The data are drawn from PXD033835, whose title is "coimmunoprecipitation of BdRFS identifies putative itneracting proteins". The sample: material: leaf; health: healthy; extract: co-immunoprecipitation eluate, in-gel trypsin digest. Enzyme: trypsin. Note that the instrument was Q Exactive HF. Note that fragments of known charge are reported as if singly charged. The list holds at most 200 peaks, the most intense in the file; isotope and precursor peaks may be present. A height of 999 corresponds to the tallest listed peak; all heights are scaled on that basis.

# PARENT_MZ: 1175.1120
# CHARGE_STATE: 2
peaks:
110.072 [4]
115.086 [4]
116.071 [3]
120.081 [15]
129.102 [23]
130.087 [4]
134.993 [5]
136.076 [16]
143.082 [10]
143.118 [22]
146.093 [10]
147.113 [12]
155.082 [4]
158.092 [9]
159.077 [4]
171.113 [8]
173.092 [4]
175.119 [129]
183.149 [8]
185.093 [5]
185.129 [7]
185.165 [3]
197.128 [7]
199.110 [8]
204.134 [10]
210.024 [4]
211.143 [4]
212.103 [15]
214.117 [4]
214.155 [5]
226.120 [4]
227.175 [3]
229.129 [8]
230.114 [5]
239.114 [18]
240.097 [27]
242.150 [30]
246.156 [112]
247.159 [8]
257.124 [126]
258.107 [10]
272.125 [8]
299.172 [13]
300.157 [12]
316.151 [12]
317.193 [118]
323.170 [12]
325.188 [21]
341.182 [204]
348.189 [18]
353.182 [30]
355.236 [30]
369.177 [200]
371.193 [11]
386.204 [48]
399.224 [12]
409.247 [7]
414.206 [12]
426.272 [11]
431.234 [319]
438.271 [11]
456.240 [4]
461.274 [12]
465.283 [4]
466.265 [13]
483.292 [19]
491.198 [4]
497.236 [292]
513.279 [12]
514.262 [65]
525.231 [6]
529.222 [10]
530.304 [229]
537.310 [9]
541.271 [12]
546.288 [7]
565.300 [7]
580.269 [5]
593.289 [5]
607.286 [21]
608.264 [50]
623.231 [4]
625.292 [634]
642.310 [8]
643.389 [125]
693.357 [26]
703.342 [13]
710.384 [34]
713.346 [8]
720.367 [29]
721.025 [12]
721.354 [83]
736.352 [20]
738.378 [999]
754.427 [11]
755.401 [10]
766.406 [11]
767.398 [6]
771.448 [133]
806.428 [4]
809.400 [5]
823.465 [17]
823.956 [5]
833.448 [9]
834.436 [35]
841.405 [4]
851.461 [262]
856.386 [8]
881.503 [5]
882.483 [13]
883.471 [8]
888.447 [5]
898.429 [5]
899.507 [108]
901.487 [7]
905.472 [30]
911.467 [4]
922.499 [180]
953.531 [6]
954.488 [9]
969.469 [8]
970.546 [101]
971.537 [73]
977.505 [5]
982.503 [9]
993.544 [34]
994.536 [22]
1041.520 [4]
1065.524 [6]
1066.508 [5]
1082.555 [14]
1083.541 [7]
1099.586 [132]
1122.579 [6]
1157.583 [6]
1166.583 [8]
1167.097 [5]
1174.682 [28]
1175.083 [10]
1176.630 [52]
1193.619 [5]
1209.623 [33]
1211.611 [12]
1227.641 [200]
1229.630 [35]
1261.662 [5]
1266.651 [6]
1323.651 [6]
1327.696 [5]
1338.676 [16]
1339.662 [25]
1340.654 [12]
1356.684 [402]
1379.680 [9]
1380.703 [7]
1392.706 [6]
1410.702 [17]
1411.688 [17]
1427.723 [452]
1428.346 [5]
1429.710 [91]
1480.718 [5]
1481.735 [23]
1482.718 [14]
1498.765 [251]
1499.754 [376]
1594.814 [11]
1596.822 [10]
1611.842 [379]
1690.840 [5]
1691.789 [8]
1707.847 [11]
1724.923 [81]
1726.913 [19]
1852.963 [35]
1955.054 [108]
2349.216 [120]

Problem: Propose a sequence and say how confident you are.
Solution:
#1 (-17.03)-QSGIQQLLAAEQEAQQIVNAAR, probability 0.99

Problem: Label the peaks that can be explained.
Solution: 115.086: int. AA-CO; 143.082: int. AA; 143.118: int. GI-CO; 158.092: y1-NH3; 171.113: int. GI; 175.119: y1; 185.129: int. LA; 214.117: int. VN; 214.155: int. IQ-CO; 227.175: int. LL; 229.129: y2-NH3; 230.114: int. EQ-CO; 240.097: int. EQ-H2O; 242.150: int. IQ; 246.156: y2; 247.159: y2 isotope; 257.124: int. QQ; 258.107: int. EQ; 272.125: int. AAE; 299.172: int. GIQ; 317.193: y3; 341.182: a4; 355.236: int. QLL; 369.177: b4; 386.204: int. SGIQ; 414.206: y4-NH3; 426.272: int. QLLA; 431.234: y4; 483.292: int. IQQL; 497.236: b5; 513.279: y5-NH3; 530.304: y5; 607.286: b6-H2O; 608.264: b6-NH3; 625.292: b6; 643.389: y6; 710.384: a7; 720.367: b7-H2O; 721.354: b7-NH3; 738.378: b7; 754.427: y7-NH3; 771.448: y7; 806.428: y15++; 823.465: a8; 833.448: b8-H2O; 834.436: b8-NH3; 851.461: b8; 882.483: y8-NH3; 899.507: y8; 905.472: b9-NH3; 922.499: b9; 970.546: y9; 993.544: b10; 1082.555: y10-NH3; 1099.586: y10; 1122.579: b11; 1209.623: y11-H2O; 1227.641: y11; 1338.676: y12-H2O; 1339.662: y12-NH3; 1340.654: y12-NH3 isotope; 1356.684: y12; 1379.680: b13; 1410.702: y13-NH3; 1427.723: y13; 1481.735: y14-NH3; 1498.765: y14; 1594.814: y15-NH3; 1611.842: y15; 1724.923: y16; 2349.216: precursor

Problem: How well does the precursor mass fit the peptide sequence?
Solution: The error is +0.4 ppm relative to the theoretical m/z of 1175.1115.

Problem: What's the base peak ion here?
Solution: What appears at m/z 738.378 is b7, namely the first 7 residues (QSGIQQL), charge 1+.

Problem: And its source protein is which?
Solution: V-type proton ATPase subunit G (LOC100844839, I1J1E9), residues 7 to 28 (not unique: other genes encoding it, 1).

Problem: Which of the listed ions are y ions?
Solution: y1, y2, y3, y4, y5, y6, y7, y8, y9, y10, y11, y12, y13, y14, y15 and y16.